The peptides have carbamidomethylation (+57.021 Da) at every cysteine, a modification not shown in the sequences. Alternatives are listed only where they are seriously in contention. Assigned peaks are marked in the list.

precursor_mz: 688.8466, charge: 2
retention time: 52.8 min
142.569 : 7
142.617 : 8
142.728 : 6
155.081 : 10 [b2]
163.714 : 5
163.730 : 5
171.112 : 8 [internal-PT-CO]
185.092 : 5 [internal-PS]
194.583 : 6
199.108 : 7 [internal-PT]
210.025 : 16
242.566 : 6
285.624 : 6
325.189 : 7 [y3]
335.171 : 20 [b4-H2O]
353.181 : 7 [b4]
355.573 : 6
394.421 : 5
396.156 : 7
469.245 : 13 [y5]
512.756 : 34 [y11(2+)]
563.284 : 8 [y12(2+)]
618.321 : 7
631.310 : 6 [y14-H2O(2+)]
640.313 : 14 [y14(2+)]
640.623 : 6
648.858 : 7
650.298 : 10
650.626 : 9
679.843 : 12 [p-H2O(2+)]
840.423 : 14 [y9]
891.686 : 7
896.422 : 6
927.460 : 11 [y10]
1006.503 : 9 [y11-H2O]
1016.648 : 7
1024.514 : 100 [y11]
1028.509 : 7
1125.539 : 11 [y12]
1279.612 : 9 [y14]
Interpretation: PGPTPSGTNVGSSGR[Label:13C(6)]
P(correct): 0.99
Modified residues: a heavy SILAC label on R15 | Calculated mass: 1375.6787 Da | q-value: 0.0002 | Observed mass: 1375.679 Da | Order not fixed by the main ion series: G7-V10, G11-S12, S13-R15

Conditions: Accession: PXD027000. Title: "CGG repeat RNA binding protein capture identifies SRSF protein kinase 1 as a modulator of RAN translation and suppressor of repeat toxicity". organism=Homo sapiens. Triplex SILAC HEK293T, PP7-tagged RNA baits captured with PCP-3xFLAG on M2 FLAG beads; on-bead DTT reduction and trypsin digestion; 50 cm PepMap C18 nano-LC, 180 min gradient; Orbitrap Fusion. Conditions of this sample: strain: HEK293T; material: cells; extract: FLAG pull-down of PP7-tagged RNA. The proteins underwent trypsin digestion. Acquisition: HCD on Orbitrap Fusion.